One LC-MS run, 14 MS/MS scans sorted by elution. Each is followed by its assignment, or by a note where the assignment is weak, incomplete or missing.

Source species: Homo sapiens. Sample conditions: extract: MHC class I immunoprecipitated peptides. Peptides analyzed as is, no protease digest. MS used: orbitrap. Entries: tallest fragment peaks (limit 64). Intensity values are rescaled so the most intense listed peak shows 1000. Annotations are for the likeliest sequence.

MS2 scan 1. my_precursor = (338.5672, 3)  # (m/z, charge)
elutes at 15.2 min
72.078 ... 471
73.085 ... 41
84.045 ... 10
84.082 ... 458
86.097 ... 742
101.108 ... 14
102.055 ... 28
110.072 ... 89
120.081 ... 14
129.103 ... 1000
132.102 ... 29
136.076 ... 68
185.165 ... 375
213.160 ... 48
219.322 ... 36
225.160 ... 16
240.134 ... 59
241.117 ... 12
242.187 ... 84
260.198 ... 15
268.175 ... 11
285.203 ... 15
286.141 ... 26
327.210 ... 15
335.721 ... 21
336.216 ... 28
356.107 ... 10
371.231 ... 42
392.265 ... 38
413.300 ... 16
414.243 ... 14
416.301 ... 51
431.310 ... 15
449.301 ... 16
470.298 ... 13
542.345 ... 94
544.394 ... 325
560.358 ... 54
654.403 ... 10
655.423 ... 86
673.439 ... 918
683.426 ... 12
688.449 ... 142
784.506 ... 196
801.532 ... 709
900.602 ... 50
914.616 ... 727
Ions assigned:
132.102	y1 +L
260.198	y2 +K
416.301	y3 +R
544.394	y4 +K
673.439	y5 +E
801.532	y6 +K
914.616	y7 +L
213.160	b2 +VL
470.298	b4 +KE
242.187	y2-H2O
655.423	y5-H2O
784.506	y6-NH3
392.265	y6-H2O^2
449.301	y7-NH3^2
185.165	a2
285.203	int(KR)
371.231	int(LKE)
413.300	int(KRK)
542.345	int(KEKR)
84.045	immonium E-H2O
84.082	immonium K-NH3
86.097	immonium L/I
101.108	immonium K
102.055	immonium E
Top candidate: VLKEKRKL
Confidence: 0.99

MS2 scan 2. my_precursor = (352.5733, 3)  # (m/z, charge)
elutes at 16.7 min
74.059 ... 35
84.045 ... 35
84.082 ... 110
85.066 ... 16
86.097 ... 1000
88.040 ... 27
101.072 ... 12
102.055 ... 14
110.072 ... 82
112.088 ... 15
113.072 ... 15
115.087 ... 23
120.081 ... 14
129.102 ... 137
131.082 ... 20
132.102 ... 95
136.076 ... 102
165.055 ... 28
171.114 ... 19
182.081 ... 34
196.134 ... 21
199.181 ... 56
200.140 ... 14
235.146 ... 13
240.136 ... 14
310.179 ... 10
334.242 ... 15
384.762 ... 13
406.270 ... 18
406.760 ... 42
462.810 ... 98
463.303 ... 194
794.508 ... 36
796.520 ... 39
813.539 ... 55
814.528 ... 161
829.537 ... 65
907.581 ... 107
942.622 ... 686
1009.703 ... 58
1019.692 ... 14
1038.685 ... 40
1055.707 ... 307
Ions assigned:
132.102	y1 +L
829.537	y6
942.622	y7 +I
334.242	b5^2
796.520	b6 +E
462.810	b7^2 +K
406.270	y6-H2O^2
406.760	y6-NH3^2
463.303	y7-NH3^2
907.581	b7-NH3
199.181	a2
1055.707	precursor
84.045	immonium E-H2O
84.082	immonium K-NH3
86.097	immonium L/I
102.055	immonium E
112.088	immonium R-NH3
Top candidate: LIRKREKL
Confidence: 0.65
Alternative assignments: LLRKREKL [0.20]
The sequence fits with Ile and with Leu.

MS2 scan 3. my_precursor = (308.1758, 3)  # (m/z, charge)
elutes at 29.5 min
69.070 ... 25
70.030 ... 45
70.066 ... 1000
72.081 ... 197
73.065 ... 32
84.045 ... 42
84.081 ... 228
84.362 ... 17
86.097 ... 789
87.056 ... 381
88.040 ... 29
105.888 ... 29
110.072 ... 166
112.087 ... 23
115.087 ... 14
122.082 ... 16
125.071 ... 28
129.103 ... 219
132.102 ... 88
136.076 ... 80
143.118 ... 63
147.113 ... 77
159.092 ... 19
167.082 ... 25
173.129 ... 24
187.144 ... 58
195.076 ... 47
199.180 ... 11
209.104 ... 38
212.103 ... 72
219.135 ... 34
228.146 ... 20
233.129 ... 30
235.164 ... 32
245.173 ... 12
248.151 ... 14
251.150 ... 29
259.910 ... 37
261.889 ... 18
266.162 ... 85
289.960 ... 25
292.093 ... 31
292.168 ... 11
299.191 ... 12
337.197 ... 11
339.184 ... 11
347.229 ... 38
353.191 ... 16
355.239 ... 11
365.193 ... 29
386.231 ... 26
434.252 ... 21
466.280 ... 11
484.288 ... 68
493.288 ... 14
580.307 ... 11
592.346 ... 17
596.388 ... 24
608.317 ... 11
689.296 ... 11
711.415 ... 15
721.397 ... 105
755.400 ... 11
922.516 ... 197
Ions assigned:
132.102	y1 +L
219.135	y2 +S
347.229	y3 +K
484.288	y4 +H
299.191	y5^2 +L
711.415	y6 +N
212.103	b2 +NP
466.280	y4-H2O
195.076	b2-NH3
87.056	a1
922.516	precursor
251.150	int(LH)
266.162	int(HK)
353.191	int(HKS)
365.193	int(NLH)
493.288	int(NLHK)
70.066	immonium P
84.081	immonium K-NH3
86.097	immonium L/I
110.072	immonium H
Top candidate: NPNLHKSL
Confidence: 0.99

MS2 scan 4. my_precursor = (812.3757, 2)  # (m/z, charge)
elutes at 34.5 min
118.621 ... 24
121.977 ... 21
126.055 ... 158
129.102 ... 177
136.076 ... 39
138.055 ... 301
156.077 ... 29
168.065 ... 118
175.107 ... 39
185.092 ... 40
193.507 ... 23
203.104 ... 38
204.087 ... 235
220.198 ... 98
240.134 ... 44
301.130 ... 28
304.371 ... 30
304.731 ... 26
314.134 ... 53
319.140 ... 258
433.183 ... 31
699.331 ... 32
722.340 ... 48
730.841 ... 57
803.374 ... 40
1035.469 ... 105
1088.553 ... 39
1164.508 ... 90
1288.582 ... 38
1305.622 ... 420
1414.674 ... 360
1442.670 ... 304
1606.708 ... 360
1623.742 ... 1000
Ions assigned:
319.140	y2 +HY
433.183	y3 +N
1035.469	y8
1164.508	y9 +E
203.104	b2 +TT
1088.553	b9
1305.622	b11 +CN
1442.670	b12 +H
301.130	y2-H2O
185.092	b2-H2O
314.134	b3-H2O
1288.582	b11-NH3
175.107	a2
1414.674	a12
803.374	precursor-H2O^2
1623.742	precursor
136.076	immonium Y
Top candidate: TTEKELRTECNHY
Confidence: 0.99

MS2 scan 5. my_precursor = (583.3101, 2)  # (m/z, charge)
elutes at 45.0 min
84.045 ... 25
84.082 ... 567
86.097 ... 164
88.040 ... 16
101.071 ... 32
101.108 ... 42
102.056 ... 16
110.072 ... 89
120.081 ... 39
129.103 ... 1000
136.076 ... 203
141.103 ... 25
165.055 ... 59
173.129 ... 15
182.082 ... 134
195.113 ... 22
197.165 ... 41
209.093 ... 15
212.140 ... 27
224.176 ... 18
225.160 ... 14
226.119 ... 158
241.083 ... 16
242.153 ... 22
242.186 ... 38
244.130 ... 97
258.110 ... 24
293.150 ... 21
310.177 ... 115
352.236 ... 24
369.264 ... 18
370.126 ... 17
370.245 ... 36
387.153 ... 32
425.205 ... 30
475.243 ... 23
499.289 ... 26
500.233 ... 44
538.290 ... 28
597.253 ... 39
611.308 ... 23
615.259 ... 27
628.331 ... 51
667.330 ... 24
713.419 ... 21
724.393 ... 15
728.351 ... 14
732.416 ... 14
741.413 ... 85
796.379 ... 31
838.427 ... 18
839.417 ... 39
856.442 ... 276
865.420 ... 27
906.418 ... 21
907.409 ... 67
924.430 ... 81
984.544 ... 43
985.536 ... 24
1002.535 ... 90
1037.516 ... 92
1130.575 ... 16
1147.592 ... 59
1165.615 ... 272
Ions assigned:
182.082	y1 +Y
310.177	y2 +K
425.205	y3 +D
538.290	y4 +L
667.330	y5 +E
796.379	y6 +E
924.430	y7 +Q
1037.516	y8 +L
242.186	b2 +KL
370.245	b3 +Q
499.289	b4 +E
628.331	b5 +E
741.413	b6 +L
856.442	b7 +D
984.544	b8 +K
293.150	y2-NH3
906.418	y7-H2O
907.409	y7-NH3
224.176	b2-H2O
225.160	b2-NH3
352.236	b3-H2O
611.308	b5-NH3
724.393	b6-NH3
838.427	b7-H2O
839.417	b7-NH3
101.108	a1
713.419	a6
1165.615	precursor
387.153	int(QEE)
500.233	int(LQEE)
84.045	immonium E-H2O
84.082	immonium K-NH3
86.097	immonium L/I
88.040	immonium D
101.071	immonium Q
102.056	immonium E
136.076	immonium Y
Top candidate: KLQEELDKY
Confidence: 0.99

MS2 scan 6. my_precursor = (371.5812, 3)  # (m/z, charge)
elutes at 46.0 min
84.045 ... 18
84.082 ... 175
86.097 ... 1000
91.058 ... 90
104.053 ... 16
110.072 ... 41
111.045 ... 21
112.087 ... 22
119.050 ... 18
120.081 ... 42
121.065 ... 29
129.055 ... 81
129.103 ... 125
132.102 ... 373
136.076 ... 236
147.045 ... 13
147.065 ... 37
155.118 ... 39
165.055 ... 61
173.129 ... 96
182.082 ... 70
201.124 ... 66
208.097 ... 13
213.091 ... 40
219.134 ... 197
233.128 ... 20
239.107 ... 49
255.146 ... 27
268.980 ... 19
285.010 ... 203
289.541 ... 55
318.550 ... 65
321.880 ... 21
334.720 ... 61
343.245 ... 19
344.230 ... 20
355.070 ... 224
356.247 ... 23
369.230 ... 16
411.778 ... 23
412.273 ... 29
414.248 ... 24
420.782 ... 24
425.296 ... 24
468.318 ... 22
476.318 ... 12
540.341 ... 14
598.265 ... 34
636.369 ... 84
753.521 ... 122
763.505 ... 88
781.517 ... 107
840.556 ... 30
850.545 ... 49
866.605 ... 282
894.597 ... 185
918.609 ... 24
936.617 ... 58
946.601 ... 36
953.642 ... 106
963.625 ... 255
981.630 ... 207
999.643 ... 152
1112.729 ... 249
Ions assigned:
132.102	y1 +L
219.134	y2 +S
412.273	b3 +RVR
540.341	b4 +Q
334.720	b5^2 +K
781.517	b6 +L
894.597	b7 +L
981.630	b8 +S
201.124	y2-H2O
120.081	b2-NH3^2
763.505	b6-H2O
963.625	b8-H2O
753.521	a6
866.605	a7
953.642	a8
1112.729	precursor
84.045	immonium Q-NH3
84.082	immonium K-NH3
86.097	immonium L/I
112.087	immonium R-NH3
Top candidate: RVRQKLLSL
Confidence: 0.95

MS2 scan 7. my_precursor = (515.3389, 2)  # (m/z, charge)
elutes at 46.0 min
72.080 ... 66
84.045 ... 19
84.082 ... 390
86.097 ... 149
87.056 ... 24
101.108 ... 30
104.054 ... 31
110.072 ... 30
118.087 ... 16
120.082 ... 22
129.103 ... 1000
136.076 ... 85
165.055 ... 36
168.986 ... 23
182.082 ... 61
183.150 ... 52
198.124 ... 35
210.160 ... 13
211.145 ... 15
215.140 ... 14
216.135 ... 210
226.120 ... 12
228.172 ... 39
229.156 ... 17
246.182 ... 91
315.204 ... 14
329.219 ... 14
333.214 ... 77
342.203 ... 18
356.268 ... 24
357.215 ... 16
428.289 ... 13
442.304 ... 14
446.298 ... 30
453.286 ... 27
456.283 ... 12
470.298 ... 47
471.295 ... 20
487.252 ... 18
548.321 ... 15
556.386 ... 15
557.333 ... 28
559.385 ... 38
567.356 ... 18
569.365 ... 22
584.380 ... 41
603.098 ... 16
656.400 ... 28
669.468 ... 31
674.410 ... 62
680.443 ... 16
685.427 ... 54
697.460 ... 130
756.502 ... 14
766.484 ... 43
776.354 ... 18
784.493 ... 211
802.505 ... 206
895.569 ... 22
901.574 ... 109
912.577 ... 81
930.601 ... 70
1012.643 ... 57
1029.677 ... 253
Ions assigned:
118.087	y1 +V
246.182	y2 +K
333.214	y3 +S
446.298	y4 +L
559.385	y5 +I
674.410	y6 +D
802.505	y7 +K
901.574	y8 +V
228.172	b2 +KV
356.268	b3 +K
471.295	b4 +D
584.380	b5 +I
697.460	b6 +L
784.493	b7 +S
229.156	y2-NH3
315.204	y3-H2O
428.289	y4-H2O
215.140	y4-NH3^2
656.400	y6-H2O
210.160	b2-H2O
211.145	b2-NH3
453.286	b4-H2O
567.356	b5-NH3
680.443	b6-NH3
766.484	b7-H2O
895.569	b8-NH3
101.108	a1
556.386	a5
669.468	a6
756.502	a7
329.219	int(LSK)
342.203	int(DIL)
357.215	int(KDI)
442.304	int(ILSK)
456.283	int(VKDI)
470.298	int(KDIL)
72.080	immonium V
84.082	immonium K-NH3
86.097	immonium L/I
Top candidate: KVKDILSKV
Confidence: 0.99

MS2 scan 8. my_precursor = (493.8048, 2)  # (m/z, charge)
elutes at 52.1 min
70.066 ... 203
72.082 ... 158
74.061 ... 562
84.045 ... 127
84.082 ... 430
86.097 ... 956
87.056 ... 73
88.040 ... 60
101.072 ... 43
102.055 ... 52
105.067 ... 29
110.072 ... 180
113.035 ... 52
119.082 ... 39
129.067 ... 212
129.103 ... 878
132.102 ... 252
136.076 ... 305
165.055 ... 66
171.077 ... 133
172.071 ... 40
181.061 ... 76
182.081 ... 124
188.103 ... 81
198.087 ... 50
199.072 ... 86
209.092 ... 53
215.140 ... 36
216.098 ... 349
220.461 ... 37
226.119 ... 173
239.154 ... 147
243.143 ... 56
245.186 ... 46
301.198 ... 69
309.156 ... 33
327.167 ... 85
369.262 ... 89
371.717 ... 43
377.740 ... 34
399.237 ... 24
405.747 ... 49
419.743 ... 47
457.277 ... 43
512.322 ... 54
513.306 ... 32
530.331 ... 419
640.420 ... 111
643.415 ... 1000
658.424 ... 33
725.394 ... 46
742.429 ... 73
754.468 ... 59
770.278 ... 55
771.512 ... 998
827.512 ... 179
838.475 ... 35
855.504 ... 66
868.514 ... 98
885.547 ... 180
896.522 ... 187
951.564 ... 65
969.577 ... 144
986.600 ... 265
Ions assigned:
132.102	y1 +L
245.186	y2 +L
530.331	y4 +RE
643.415	y5 +I
771.512	y6 +K
885.547	y7 +N
216.098	b2 +TN
457.277	b4 +KI
742.429	b6 +RE
371.717	b6^2
855.504	b7 +L
512.322	y4-H2O
513.306	y4-NH3
377.740	y6-NH3^2
198.087	b2-H2O
199.072	b2-NH3
327.167	b3-NH3
725.394	b6-NH3
838.475	b7-NH3
419.743	b7-NH3^2
74.061	a1
188.103	a2
827.512	a7
986.600	precursor
399.237	int(IRE)
84.045	immonium E-H2O
84.082	immonium K-NH3
86.097	immonium L/I
87.056	immonium N
102.055	immonium E
Top candidate: TNKIRELL
Confidence: 0.85
Alternative assignments: TNLKERIL [0.05]
Another sequence also explains some of the peaks.

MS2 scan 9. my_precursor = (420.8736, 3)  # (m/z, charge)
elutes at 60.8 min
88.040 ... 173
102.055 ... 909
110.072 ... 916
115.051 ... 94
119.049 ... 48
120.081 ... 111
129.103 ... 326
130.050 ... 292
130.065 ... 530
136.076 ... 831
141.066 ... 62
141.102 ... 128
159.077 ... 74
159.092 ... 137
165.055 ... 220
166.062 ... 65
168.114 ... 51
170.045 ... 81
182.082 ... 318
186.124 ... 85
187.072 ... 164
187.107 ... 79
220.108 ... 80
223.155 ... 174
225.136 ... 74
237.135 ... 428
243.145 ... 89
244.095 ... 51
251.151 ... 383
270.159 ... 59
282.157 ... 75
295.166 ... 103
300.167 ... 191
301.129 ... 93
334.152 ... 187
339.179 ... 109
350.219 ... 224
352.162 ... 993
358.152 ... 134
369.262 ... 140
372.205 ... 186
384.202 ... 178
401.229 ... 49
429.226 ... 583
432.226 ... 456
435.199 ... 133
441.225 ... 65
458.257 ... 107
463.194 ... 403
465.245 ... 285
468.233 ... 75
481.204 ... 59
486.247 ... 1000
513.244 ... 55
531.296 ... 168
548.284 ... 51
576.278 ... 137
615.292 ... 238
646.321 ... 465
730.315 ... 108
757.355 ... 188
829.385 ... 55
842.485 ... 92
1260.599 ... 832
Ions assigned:
182.082	y1 +Y
295.166	y2 +L
432.226	y3 +H
531.296	y4 +V
646.321	y5 +D
186.124	b2 +KG
372.205	b3 +W
429.226	b4 +G
486.247	b5 +G
615.292	b6 +E
730.315	b7 +D
829.385	b8 +V
757.355	y6-H2O
168.114	b2-H2O
468.233	b5-H2O
401.229	a4
1260.599	precursor
244.095	int(GGE)
301.129	int(GWG)
350.219	int(VHL)
352.162	int(DVH)
358.152	int(GWGG)
465.245	int(DVHL)
481.204	int(EDVH)
88.040	immonium D
102.055	immonium E
110.072	immonium H
136.076	immonium Y
159.092	immonium W
Top candidate: KGWGGEDVHLY
Confidence: 0.99

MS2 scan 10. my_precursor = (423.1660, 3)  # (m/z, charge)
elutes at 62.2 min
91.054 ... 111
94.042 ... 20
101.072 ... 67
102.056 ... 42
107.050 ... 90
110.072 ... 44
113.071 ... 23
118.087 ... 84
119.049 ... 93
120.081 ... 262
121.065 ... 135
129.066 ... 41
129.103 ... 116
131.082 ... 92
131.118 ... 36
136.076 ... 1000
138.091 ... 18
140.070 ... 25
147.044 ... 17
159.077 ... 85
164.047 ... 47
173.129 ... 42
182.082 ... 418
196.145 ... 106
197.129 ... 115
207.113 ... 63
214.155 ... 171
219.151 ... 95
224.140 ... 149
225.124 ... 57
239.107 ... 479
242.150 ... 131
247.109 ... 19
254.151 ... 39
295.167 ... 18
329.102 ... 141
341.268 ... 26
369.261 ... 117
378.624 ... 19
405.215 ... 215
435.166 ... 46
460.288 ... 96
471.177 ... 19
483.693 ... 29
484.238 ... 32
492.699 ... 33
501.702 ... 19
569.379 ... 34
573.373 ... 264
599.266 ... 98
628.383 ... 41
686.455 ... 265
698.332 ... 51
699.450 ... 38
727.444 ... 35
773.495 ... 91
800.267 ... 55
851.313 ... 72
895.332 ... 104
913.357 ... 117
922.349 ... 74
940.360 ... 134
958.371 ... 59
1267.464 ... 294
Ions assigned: nothing assigned
Top candidate: unidentified

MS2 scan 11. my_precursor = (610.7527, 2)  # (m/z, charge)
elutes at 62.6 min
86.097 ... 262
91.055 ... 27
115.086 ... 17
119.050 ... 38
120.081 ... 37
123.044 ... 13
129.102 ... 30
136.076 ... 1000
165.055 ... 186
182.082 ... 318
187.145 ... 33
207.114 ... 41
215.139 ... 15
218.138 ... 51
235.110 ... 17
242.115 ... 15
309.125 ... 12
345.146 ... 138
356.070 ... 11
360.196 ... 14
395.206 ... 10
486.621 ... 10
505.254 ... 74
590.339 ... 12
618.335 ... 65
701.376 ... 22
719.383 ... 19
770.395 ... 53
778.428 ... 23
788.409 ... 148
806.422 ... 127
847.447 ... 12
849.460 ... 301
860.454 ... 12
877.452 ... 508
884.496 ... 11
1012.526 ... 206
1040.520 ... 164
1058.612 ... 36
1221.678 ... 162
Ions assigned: nothing assigned
Top candidate: unidentified

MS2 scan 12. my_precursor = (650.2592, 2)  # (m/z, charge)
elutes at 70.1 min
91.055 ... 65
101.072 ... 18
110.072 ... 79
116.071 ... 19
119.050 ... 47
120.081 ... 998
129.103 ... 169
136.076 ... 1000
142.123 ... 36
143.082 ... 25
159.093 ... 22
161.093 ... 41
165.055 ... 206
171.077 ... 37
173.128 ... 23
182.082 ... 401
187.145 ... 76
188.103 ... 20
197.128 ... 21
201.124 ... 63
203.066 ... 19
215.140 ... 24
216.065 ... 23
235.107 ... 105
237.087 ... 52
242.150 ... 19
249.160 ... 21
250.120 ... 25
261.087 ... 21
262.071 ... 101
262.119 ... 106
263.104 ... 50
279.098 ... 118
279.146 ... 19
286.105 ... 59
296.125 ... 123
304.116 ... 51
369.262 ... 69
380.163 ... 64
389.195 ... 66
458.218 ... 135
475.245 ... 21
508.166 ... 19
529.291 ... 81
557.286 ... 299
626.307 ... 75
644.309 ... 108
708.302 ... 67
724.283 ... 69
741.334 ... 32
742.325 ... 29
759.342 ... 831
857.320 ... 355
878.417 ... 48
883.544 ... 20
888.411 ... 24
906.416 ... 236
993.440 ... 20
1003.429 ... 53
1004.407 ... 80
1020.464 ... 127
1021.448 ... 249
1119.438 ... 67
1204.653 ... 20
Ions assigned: nothing assigned
Top candidate: unidentified

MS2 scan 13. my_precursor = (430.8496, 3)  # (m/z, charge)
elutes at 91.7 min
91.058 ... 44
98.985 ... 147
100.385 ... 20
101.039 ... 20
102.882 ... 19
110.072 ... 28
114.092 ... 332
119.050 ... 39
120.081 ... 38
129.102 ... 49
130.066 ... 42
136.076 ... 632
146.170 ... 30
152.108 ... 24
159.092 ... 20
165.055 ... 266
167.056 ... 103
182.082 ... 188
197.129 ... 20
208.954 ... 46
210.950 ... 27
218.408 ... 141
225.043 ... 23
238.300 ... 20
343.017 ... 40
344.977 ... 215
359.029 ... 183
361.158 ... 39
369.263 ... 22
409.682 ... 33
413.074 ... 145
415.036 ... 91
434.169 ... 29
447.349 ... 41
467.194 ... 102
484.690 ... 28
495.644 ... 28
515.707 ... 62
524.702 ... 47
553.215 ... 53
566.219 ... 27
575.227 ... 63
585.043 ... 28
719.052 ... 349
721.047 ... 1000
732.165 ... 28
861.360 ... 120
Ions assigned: nothing assigned
Top candidate: none found

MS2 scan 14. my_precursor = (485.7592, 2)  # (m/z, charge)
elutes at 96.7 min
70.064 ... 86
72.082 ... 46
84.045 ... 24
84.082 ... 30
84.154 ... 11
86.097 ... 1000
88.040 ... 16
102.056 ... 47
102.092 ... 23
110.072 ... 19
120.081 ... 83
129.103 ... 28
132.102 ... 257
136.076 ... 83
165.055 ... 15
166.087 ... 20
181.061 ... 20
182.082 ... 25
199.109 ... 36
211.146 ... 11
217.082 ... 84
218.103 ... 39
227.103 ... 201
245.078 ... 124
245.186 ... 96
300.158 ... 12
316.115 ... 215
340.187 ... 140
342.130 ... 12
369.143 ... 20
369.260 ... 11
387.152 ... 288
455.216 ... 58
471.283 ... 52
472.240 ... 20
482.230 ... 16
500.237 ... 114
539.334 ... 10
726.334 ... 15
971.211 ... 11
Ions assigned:
132.102	y1 +L
245.186	y2 +L
471.283	y4 +PE
245.078	b2 +DE
316.115	b3 +A
387.152	b4 +A
500.237	b5 +L
726.334	b7 +PE
369.143	b4-H2O
482.230	b5-H2O
88.040	a1
217.082	a2
472.240	a5
199.109	int(PE-CO)
211.146	int(LP)
227.103	int(PE)
340.187	int(LPE)
70.064	immonium P
84.045	immonium E-H2O
86.097	immonium L/I
102.056	immonium E
Top candidate: DEAALPELL
Confidence: 0.95